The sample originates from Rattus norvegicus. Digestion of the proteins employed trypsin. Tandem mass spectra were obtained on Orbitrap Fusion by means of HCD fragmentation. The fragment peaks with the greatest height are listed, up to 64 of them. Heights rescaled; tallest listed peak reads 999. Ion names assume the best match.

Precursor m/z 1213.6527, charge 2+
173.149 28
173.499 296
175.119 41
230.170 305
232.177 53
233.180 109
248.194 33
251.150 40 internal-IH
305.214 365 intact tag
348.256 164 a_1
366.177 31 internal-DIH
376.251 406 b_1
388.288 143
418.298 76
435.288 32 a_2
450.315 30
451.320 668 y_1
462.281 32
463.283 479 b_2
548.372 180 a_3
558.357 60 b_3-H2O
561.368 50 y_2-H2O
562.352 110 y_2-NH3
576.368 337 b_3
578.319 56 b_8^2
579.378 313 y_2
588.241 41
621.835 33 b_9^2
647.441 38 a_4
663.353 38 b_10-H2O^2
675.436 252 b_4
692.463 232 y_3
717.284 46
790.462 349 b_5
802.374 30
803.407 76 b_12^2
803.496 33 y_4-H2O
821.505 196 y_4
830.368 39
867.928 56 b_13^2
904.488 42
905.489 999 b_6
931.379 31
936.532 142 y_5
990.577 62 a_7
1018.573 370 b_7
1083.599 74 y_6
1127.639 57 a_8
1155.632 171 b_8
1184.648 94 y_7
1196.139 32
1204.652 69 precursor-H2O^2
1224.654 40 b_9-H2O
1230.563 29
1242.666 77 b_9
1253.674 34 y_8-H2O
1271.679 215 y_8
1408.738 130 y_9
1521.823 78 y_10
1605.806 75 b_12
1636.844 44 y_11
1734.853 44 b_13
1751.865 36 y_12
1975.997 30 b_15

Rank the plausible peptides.
[+304.2071]-ASIVDDIHSTFDELQK[+304.2071] - very high

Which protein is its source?
Tripartite motif-containing protein 2 (Trim2, D3ZQG6), residues 198 to 213.

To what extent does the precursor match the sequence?
The mass error is -3.2 ppm, as the calculated m/z is 1213.6566.

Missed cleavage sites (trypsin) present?
Count: 0.